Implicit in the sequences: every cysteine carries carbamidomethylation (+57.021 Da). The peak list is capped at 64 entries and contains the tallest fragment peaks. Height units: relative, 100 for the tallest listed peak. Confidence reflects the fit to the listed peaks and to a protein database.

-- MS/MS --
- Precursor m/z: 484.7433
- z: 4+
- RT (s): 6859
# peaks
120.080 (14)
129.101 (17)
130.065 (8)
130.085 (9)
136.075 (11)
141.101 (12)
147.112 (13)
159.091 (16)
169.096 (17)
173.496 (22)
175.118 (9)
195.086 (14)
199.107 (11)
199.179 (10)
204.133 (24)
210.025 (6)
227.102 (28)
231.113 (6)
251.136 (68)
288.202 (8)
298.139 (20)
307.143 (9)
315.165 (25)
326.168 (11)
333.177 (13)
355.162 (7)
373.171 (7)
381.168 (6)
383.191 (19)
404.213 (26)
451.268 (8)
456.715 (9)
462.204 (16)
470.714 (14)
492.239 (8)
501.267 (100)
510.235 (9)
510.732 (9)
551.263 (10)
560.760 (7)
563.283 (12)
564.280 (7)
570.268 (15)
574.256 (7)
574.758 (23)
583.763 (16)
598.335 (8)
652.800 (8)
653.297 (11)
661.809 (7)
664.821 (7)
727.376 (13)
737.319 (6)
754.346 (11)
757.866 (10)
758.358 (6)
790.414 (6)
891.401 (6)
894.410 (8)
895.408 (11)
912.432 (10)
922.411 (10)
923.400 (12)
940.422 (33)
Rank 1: QFHFHGWPEVGIPAEGK
P(correct): 99%
Lower-ranked matches: n/a
Mods: none
Chemical formula: C92H126N24O23
Theoretical neutral mass: 1934.9428 Da
Error: +0.7 ppm
Intensity explained: 73%
Source protein: Receptor-type tyrosine-protein phosphatase epsilon (Ptpre, P49446)
Location: 588-604
Protein's organism: Mus musculus
Residues the ladder does not order: Q1-G6, P8-E9, V10-G11
Peak assignments: imm. F 120.080; y1-H2O 129.101; y1-NH3 130.085; PA-CO internal 141.101; y1 147.112; imm. W 159.091; PA internal 169.096; HG internal 195.086; PE-CO internal 199.107; y2 204.133; PE internal 227.102; y5^2+ 251.136; PAE internal 298.139; y3-H2O 315.165; y3 333.177; PAEG internal 355.162; HGW internal 381.168; PEVG internal 383.191; y4 404.213; b7-NH3^2+ 462.204; b7^2+ 470.714; y5 501.267; b8-H2O^2+ 510.235; b8-NH3^2+ 510.732; b9-H2O^2+ 574.758; b9^2+ 583.763; b11-H2O^2+ 652.800; b11-NH3^2+ 653.297; b11^2+ 661.809; b6-NH3 737.319; b6 754.346; b13-H2O^2+ 757.866; b13-NH3^2+ 758.358; a7 912.432; b7-H2O 922.411; b7-NH3 923.400; b7 940.422

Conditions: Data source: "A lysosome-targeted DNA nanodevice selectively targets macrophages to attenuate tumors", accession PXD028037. The biological material was derived from Mus musculus. The protease here was trypsin. Run on Orbitrap Fusion Lumos, fragmented with HCD.